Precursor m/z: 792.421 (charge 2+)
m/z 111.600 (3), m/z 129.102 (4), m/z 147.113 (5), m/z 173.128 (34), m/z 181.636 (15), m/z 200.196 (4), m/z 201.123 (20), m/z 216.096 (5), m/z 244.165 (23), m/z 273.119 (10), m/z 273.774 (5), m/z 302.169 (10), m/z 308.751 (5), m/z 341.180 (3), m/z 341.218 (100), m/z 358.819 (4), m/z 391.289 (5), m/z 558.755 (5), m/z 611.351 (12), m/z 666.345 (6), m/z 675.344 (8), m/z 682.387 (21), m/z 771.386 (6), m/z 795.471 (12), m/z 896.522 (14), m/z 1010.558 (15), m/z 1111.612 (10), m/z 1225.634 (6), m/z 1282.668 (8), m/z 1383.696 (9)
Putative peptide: SITGNTNTLAGNVPPK
Match confidence: 0.99
PTMs: none
Molecular formula: C67H114N20O24
Explained intensity: 81%
Observed mass: 1582.827 Da
Specificity: one end was not made by the enzyme
Order taken from the database: S1-I2, G11-V13
Annotated peaks: 147.113: y1; 244.165: y2; 341.218: y3; 611.351: y6; 682.387: y7; 795.471: y8; 896.522: y9; 1010.558: y10; 1111.612: y11; 1225.634: y12; 1282.668: y13; 201.123: b2; 302.169: b3; 129.102: y1-H2O; 341.180: b4-H2O; 173.128: a2; 216.096: internal NT; 273.119: internal TGN

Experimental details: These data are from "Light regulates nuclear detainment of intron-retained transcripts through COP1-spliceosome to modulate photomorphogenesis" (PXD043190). The sample analysed here came from Arabidopsis thaliana. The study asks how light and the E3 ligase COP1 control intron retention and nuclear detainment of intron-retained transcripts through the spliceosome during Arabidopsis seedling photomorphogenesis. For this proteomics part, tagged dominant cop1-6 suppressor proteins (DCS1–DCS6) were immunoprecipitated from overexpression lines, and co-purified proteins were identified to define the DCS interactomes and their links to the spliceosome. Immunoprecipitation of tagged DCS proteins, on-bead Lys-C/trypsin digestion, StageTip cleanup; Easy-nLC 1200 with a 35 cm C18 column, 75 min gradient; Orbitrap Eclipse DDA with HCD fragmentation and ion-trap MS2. The sample: genotype: DCS2 overexpression (YFP tag); treatment: immunoprecipitation bait DCS2 (YFP tag). Enzymatic digestion was performed using trypsin. Peptides were fragmented with HCD.